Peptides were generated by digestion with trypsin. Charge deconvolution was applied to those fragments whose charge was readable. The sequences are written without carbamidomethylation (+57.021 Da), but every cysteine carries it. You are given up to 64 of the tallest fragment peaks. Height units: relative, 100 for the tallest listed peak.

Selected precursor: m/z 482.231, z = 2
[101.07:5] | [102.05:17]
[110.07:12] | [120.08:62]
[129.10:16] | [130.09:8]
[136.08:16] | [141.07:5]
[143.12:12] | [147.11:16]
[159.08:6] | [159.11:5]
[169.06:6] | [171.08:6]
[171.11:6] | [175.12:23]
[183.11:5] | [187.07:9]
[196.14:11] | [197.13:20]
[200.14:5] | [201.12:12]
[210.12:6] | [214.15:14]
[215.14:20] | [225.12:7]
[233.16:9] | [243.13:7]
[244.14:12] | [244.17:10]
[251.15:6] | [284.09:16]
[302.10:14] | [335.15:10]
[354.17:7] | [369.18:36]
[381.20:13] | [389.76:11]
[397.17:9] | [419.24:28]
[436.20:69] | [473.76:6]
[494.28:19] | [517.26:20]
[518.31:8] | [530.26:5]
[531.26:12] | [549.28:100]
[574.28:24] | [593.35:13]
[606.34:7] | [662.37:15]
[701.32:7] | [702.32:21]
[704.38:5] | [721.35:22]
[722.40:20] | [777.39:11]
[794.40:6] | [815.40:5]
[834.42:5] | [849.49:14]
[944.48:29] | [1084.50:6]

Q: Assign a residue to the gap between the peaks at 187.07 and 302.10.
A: Subtraction gives 115.03, which matches the residue mass of aspartate (D) (115.03).

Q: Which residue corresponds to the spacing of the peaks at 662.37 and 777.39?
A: A gap of 115.02 fits aspartate (D), residue mass 115.03.

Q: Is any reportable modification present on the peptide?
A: No, there is none to report.

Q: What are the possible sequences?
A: EGDILTCR, firm

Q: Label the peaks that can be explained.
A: [(175.12, "y_1+ +R"), (335.15, "y_2+ +C"), (436.20, "y_3+ +T"), (549.28, "y_4+ +L"), (662.37, "y_5+ +I"), (777.39, "y_6+ +D"), (834.42, "y_7+ +G"), (187.07, "b_2+ +EG"), (302.10, "b_3+ +D"), (169.06, "b_2-H2O+"), (284.09, "b_3-H2O+"), (397.17, "b_4-H2O+"), (102.05, "a_1+"), (159.08, "a_2+")]

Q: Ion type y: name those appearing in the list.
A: y1, y2, y3, y4, y5, y6 and y7.

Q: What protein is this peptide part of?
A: Transcription elongation factor spt6 (LOC104249461, A0A1U7YJD0, Nicotiana sylvestris), residues 1191 to 1198 (shared; other genes: 3).

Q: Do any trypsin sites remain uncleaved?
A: No.

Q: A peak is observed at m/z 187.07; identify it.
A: The m/z 187.07 peak is b_2+, meaning the first 2 residues (EG), charge 1+.